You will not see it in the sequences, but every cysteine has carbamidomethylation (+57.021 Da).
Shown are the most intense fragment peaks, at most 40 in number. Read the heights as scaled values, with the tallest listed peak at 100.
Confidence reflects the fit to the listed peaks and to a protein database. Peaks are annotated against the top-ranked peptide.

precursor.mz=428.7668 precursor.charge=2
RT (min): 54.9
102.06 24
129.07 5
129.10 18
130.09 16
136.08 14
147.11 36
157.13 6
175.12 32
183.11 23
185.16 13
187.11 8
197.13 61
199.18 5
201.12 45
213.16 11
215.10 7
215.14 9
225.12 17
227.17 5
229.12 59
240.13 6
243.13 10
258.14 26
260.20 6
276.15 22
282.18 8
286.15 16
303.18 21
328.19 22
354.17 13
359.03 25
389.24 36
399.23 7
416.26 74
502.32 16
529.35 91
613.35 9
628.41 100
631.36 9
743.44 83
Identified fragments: {"175.12": "y1 +R", "303.18": "y2 +Q", "416.26": "y3 +I", "529.35": "y4 +L", "628.41": "y5 +V", "743.44": "y6 +D", "229.12": "b2 +LD", "328.19": "b3 +V", "286.15": "y2-17", "399.23": "y3-17", "201.12": "a2", "185.16": "int(VL-28)", "187.11": "int(DV-28)", "199.18": "int(LI-28)", "213.16": "int(VL)", "215.10": "int(DV)", "227.17": "int(LI)"}
Rank 1: LDVLIQR
Confidence: high, 99%
Next best: none
PTMs: none; Chemical formula: C38H69N11O11; Calculated mass: 855.5178 Da; Mass error: +1.5 ppm; Intensity explained: 59%; Cleavages seen: 6 of 6; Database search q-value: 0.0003; Observed mass: 855.519 Da

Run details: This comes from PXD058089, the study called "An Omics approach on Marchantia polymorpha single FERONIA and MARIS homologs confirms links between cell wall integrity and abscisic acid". The sample under study is from Marchantia polymorpha. Conditions of this sample: run type: fraction series; material: thallus with rhizoids; pooled conditions: Tak-1, Tak-2, Mpfer-1, Mpmri-1; extract: strong cation exchange fractionation; fraction: SCX fraction 5. For digestion, trypsin was used. Instrument and fragmentation method: Q Exactive Plus, HCD.